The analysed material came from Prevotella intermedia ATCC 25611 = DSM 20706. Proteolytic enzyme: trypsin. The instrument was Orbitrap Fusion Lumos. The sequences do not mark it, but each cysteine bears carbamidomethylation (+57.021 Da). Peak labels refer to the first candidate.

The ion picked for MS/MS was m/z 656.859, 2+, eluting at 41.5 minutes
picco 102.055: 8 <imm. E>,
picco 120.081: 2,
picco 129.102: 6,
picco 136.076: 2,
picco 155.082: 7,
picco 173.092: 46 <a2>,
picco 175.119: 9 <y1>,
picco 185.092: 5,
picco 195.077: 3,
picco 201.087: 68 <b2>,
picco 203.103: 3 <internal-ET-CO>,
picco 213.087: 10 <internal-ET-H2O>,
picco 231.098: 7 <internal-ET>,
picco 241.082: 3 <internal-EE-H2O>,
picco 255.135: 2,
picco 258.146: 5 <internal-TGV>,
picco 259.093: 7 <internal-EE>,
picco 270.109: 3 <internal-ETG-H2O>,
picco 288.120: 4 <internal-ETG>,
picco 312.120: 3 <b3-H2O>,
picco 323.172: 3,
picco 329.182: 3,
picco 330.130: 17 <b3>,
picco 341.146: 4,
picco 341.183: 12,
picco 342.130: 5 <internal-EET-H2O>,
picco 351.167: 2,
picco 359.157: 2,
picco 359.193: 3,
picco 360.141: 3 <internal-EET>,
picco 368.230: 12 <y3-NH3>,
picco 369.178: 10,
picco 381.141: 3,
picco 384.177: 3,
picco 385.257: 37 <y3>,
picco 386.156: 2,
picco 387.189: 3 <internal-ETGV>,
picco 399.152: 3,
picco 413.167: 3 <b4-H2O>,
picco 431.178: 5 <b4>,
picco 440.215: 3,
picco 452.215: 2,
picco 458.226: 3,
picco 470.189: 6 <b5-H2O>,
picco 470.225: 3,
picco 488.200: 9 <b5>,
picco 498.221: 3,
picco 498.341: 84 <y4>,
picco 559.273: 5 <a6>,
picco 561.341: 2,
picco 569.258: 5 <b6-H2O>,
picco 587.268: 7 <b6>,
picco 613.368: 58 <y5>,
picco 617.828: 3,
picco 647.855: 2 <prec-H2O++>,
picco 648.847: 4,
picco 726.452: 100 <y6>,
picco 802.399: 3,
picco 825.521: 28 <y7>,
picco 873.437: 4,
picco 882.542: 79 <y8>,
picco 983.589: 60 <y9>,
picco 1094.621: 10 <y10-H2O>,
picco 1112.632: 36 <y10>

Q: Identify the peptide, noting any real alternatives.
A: AEETGVIDLPLR
Assignment confidence: very high